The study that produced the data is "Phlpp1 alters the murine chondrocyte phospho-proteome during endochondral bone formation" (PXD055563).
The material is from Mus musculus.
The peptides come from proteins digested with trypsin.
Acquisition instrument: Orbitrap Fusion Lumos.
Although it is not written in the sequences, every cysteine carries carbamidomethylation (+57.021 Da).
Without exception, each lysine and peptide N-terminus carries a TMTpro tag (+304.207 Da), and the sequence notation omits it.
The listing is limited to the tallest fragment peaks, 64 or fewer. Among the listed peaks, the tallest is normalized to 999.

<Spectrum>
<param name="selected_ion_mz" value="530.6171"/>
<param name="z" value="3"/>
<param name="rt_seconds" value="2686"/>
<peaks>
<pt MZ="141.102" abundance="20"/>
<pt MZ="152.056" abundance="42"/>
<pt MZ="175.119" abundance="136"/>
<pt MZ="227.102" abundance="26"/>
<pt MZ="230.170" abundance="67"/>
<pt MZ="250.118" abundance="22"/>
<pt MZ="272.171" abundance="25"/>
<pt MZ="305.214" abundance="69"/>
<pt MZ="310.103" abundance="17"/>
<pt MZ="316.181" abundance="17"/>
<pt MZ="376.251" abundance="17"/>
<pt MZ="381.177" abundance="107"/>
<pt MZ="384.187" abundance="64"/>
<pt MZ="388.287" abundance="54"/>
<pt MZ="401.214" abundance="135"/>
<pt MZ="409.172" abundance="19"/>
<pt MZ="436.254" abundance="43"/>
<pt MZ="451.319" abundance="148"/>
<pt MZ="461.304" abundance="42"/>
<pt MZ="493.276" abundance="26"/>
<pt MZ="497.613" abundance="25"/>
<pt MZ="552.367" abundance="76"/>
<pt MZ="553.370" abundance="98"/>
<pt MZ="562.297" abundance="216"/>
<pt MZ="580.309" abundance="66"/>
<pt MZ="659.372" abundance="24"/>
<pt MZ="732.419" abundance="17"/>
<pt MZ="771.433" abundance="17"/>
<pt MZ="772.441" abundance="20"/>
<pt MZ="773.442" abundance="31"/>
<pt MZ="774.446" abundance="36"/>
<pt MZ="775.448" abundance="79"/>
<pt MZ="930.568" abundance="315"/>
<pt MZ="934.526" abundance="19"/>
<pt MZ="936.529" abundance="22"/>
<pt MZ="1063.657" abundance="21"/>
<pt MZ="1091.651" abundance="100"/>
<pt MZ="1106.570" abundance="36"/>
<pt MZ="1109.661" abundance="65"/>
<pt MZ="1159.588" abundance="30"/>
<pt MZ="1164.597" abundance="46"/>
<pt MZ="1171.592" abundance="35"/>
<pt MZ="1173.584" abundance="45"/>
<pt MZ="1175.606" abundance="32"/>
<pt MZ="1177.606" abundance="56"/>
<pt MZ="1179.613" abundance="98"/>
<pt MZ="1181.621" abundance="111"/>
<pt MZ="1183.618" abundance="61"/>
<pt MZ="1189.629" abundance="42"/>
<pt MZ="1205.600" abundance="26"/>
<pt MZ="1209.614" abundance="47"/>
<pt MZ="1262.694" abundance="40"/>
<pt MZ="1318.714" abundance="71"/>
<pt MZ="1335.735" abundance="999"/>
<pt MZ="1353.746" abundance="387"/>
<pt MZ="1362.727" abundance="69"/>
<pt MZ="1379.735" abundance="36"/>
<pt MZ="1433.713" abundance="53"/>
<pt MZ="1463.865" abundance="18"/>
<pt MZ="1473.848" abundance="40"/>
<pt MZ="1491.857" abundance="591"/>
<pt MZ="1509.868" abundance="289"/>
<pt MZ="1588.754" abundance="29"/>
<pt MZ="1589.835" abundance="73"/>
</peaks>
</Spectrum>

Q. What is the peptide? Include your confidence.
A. MGS(+79.97)PKPER [confident]

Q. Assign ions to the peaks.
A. 175.119 is y1 +R, 401.214 is y3 +PE, 930.568 is y5 +PK, 436.254 is b1 +M, 493.276 is b2 +G, 1189.629 is b5 +S(+79.97)PK, 384.187 is y3-NH3, 562.297 is b3-H3PO4, 1091.651 is b5-H3PO4, 659.372 is b7-H3PO4²⁺, 1589.835 is precursor, 305.214 is intact tag